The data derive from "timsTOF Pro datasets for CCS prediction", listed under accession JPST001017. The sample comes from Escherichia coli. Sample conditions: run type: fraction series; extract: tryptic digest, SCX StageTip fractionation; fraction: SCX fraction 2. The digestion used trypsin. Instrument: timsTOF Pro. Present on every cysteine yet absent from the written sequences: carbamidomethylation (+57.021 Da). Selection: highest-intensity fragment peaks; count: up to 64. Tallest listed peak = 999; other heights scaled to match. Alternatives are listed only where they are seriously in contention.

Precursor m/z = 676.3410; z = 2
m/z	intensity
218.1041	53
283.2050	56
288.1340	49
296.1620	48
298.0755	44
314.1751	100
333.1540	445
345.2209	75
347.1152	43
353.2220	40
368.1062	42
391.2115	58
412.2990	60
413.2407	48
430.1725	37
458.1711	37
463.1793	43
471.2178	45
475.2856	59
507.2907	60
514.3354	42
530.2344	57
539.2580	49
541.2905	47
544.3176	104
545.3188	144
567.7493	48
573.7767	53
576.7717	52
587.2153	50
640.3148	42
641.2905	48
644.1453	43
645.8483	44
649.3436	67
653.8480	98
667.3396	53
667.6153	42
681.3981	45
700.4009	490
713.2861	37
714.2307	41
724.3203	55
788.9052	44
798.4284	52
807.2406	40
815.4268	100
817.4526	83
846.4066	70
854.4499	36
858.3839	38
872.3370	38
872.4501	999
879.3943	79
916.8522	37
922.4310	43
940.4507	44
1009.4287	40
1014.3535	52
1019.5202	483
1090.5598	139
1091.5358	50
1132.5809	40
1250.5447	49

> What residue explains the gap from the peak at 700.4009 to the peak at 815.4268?
They sit 115.0259 apart, and that matches aspartate (D) (residue mass 115.0269).

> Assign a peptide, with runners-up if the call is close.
{"FNAFGDGVAQLGR": "99%"}

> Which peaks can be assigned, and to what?
333.1540 b3+; 345.2209 y3+; 544.3176 y5+; 667.3396 p-H2O++; 700.4009 y7+; 815.4268 y8+; 854.4499 y9-H2O+; 872.4501 y9+; 879.3943 b9+; 1019.5202 y10+; 1090.5598 y11+

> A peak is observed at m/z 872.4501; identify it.
The peak at m/z 872.4501 comes from y9+, that is, the last 9 residues (GDGVAQLGR), charge 1+.

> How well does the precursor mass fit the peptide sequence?
The calculated m/z is 676.3413, so the error is -0.4 ppm.

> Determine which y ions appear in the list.
y3, y5, y7, y8, y9, y10 and y11.

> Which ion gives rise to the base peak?
The ion y9+ gives the peak at m/z 872.4501; it corresponds to the last 9 residues (GDGVAQLGR), charge 1+.